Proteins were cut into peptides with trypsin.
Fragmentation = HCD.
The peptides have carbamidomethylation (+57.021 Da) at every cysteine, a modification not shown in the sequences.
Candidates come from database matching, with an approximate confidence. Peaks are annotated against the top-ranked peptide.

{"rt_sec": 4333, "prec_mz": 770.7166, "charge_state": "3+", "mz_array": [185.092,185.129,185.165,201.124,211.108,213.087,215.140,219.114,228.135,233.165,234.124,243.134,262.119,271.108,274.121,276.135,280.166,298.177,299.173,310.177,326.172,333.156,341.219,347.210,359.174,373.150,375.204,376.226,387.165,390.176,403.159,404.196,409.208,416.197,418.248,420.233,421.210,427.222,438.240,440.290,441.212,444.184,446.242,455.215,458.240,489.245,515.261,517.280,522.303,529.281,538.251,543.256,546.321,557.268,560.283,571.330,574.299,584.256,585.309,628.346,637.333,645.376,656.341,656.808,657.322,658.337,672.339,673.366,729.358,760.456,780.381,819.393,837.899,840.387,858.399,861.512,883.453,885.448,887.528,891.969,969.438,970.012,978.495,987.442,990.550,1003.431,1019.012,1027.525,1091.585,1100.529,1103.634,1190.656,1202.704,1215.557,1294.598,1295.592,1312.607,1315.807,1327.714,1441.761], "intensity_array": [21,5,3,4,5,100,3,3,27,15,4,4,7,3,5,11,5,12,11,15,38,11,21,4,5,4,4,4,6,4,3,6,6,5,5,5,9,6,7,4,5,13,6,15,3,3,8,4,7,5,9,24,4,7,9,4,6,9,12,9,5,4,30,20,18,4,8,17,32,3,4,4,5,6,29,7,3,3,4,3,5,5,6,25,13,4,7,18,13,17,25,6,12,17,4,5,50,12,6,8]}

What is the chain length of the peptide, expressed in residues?
A total of 21 residues.

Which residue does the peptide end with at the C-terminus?
Residue: lysine (K).

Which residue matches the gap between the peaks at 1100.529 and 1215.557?
Subtraction gives 115.028, which matches the residue mass of aspartate (D) (115.027).

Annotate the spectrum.
310.177	y2
438.240	y3
585.309	y4
672.339	y5
729.358	y6
858.399	y7
987.442	y8
1100.529	y9
1215.557	y10
1312.607	y11
656.808	y11^2
819.393	y14^2
185.129	b2
299.173	b3
446.242	b4
517.280	b5
574.299	b6
673.366	b7
885.448	b9
421.210	y3-NH3
211.108	y3-NH3^2
840.387	y7-H2O
969.438	y8-H2O
1294.598	y11-H2O
1295.592	y11-NH3
557.268	b6-NH3
656.341	b7-NH3
418.248	a4
645.376	a7
228.135	int AGV
276.135	int FAG
326.172	int PDI
333.156	int ANF
375.204	int FAGV
390.176	int NFAG
404.196	int ANFA
455.215	int PDLE
538.251	int PDIPD
584.256	int PDLEE

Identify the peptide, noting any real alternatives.
IANFAGVPDIPDLEEGSFQYK
Est. probability: 0.99
Runners-up: -

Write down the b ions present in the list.
b2, b3, b4, b5, b6, b7 and b9.

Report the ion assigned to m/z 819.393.
Peak m/z 819.393 -> y14^2: the last 14 residues (PDIPDLEEGSFQYK), charge 2+.